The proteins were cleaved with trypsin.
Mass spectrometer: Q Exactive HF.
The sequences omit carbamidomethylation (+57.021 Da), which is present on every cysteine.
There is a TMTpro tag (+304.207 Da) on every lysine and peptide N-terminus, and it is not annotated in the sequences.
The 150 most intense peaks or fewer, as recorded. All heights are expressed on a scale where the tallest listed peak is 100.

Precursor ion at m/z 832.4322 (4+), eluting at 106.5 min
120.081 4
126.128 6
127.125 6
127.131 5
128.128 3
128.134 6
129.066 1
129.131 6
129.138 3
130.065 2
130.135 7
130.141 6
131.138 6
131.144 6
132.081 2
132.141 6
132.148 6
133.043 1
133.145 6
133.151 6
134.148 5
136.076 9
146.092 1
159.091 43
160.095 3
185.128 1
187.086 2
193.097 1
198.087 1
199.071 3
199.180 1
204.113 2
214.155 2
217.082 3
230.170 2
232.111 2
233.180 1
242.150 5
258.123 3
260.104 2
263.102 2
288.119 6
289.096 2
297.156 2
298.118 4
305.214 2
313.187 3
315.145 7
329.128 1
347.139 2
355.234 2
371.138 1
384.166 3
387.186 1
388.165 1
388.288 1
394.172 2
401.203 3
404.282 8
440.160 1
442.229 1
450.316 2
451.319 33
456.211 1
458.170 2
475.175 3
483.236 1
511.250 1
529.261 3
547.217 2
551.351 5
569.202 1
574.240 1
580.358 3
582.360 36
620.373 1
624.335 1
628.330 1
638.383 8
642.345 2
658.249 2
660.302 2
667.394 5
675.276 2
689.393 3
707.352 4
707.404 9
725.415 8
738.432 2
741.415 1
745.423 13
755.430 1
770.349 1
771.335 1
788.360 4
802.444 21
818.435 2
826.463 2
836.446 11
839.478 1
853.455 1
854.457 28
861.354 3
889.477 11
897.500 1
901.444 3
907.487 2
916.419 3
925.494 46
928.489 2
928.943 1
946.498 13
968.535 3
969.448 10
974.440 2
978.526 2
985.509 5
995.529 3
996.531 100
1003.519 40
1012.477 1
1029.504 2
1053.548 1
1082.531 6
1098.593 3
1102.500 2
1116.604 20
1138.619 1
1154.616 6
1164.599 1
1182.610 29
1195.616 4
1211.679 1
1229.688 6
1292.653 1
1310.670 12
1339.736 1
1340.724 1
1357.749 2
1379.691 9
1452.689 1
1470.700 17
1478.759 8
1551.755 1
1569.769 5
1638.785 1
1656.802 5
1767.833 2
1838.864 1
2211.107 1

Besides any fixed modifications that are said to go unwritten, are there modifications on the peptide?
The answer is no.

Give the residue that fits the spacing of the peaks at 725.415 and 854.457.
Gap 129.042: glutamate (E), residue mass 129.043.

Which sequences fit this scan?
VFSSEAAWQCVSEALQILGGSGYMK (prob. 0.99)

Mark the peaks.
996.531 (b_7), 925.494 (b_6), 159.091 (imm(W)), 1003.519 (y_7), 582.360 (y_2), 451.319 (y_1), 1182.610 (b_8), 854.457 (b_5), 802.444 (y_4), 1116.604 (y_8), 1470.700 (b_10), 946.498 (y_6), 745.423 (y_3), 1310.670 (b_9), 836.446 (b_5-H2O), 889.477 (y_5), 136.076 (imm(Y)), 707.404 (b_4-H2O), 725.415 (b_4), 638.383 (b_3), 404.282 (b_1), 130.135 (reporter), 315.145 (internal WQ), 1154.616 (a_8), 1229.688 (y_9), 127.125 (reporter), 288.119 (internal SEA), 133.151 (reporter), 133.145 (reporter), 132.141 (reporter), 132.148 (reporter), 131.138 (reporter), 130.141 (reporter), 131.144 (reporter), 129.131 (reporter), 126.128 (reporter), 128.134 (reporter), 551.351 (b_2), 1569.769 (b_11), 134.148 (reporter), 242.150 (internal LQ), 985.509 (y_7-H2O), 1656.802 (b_12), 127.131 (reporter), 120.081 (imm(F)), 313.187 (internal ALQ), 160.095 (imm(W) isotope), 1098.593 (y_8-H2O), 199.071 (internal SE-H2O), 128.128 (reporter), 968.535 (a_7), 129.138 (reporter), 258.123 (internal AW), 475.175 (internal WQC), 217.082 (internal SE), 401.203 (internal SEAL), 978.526 (b_7-H2O), 1357.749 (y_10), 305.214 (cleaved tag), 1767.833 (b_13-H2O), 289.096 (internal QC), 260.104 (internal CV), 826.463 (a_5), 907.487 (b_6-H2O), 355.234 (internal LQI), 232.111 (internal CV-CO), 214.155 (internal LQ-CO), 928.489 (y_6-H2O), 347.139 (internal CVS), 388.165 (internal QCV), 329.128 (internal CVS-H2O), 1638.785 (b_12-H2O), 574.240 (internal WQCV), 897.500 (a_6), 133.043 (imm(C(cam))), 1164.599 (b_8-H2O), 2211.107 (b_17), 1339.736 (y_10-H2O), 387.186 (internal VSEA), 1292.653 (b_9-H2O), 620.373 (b_3-H2O), 1838.864 (b_14-H2O), 1452.689 (b_10-H2O), 1211.679 (y_9-H2O), 1551.755 (b_11-H2O), 185.128 (internal AL), 442.229 (internal EALQ)